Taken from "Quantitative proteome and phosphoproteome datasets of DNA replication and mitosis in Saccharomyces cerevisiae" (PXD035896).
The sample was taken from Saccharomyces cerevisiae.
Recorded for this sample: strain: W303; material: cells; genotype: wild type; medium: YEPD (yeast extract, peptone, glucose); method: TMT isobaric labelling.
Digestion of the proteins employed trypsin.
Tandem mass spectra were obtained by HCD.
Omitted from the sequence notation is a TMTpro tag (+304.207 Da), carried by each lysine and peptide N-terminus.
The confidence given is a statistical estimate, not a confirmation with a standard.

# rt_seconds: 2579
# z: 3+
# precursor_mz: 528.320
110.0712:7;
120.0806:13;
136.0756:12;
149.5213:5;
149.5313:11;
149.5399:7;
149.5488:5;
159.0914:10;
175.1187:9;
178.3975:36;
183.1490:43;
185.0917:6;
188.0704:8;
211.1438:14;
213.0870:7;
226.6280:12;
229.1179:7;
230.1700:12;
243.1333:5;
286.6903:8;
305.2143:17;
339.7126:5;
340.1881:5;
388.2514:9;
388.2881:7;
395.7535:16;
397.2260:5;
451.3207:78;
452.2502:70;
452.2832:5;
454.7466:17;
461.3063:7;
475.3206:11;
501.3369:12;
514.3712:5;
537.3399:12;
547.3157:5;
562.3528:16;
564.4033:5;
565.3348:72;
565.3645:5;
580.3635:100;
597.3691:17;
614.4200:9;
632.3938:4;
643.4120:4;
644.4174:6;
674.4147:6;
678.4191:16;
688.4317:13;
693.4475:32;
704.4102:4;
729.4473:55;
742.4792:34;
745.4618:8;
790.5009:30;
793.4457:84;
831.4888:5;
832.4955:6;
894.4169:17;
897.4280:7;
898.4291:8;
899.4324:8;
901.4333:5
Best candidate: M(ox)ILDPLEK
Reliability: almost certain
Other candidates: none close
Formula: C59[13C]14H125N11[15N]4O20S
Calculated mass: 1581.9297 Da
Species: Saccharomyces cerevisiae
Measured neutral mass: 1581.938 Da
Ions assigned: 451.3207 [y1], 580.3635 [y2], 693.4475 [y3], 790.5009 [y4], 395.7535 [y4(2+)], 452.2502 [b1], 565.3348 [b2], 678.4191 [b3], 793.4457 [b4], 562.3528 [y2-H2O], 501.3369 [b2-CH4SO], 614.4200 [b3-CH4SO], 729.4473 [b4-CH4SO], 537.3399 [a2], 183.1490 [internal PL-CO], 185.0917 [internal DP-CO], 211.1438 [internal PL], 213.0870 [internal DP], 229.1179 [internal LD], 243.1333 [internal LE], 340.1881 [internal PLE], 305.2143 [cleaved tag]